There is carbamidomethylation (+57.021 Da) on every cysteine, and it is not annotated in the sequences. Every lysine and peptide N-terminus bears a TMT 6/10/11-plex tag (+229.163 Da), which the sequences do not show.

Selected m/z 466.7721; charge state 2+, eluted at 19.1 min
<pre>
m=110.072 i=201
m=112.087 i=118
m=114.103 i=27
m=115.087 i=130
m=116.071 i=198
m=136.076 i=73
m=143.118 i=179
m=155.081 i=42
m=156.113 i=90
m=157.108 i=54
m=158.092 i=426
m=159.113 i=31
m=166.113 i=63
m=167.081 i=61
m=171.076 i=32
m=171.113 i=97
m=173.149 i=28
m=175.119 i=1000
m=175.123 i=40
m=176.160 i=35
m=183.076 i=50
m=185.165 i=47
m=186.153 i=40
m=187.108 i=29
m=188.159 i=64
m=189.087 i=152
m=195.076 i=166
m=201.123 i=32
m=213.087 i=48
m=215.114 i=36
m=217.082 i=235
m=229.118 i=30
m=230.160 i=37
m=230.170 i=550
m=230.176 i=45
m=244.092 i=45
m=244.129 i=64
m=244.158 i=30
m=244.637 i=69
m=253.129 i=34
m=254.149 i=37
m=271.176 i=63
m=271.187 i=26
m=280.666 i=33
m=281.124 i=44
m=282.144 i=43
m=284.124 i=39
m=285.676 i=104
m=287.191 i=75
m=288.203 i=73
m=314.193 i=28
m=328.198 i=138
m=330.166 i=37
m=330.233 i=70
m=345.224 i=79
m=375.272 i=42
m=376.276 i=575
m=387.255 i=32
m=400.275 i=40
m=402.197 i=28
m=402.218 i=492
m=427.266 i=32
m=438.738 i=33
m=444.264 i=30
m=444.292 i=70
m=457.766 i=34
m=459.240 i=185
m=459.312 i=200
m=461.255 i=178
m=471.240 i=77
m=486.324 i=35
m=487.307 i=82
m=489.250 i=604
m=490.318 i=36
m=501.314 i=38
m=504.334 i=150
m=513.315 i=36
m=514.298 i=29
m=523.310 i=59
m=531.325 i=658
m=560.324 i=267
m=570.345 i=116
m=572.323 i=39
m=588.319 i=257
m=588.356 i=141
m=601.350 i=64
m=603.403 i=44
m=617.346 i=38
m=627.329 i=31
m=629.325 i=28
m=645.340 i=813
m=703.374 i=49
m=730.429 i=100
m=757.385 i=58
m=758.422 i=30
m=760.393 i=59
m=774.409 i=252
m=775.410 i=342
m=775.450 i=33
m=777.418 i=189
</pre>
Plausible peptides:
  GDSVGLR | near certain
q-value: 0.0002; Neutral mass: 931.530 Da
Interpreted peaks:
- 112.087: R-NH3 immonium
- 143.118: internal-GL-CO
- 157.108: y1-H2O
- 158.092: y1-NH3
- 159.113: internal-SV-CO
- 171.113: internal-GL
- 175.119: y1
- 187.108: internal-SV
- 230.170: intact tag
- 244.129: internal-SVG
- 271.176: y2-NH3
- 287.191: b1
- 288.203: y2
- 328.198: y3-NH3
- 345.224: y3
- 402.218: b2
- 427.266: y4-NH3
- 444.292: y4
- 457.766: p-H2O++
- 461.255: a3
- 471.240: b3-H2O
- 489.250: b3
- 513.315: y5-H2O
- 514.298: y5-NH3
- 531.325: y5
- 560.324: a4
- 588.319: b4
- 617.346: a5
- 627.329: b5-H2O
- 629.325: y6-NH3
- 645.340: b5
- 730.429: a6
- 758.422: b6

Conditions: Sample origin: Homo sapiens. Sample details: run type: fraction series; material: cells; fraction: 2. The protease here was trypsin. These are HCD spectra acquired on Q Exactive HF.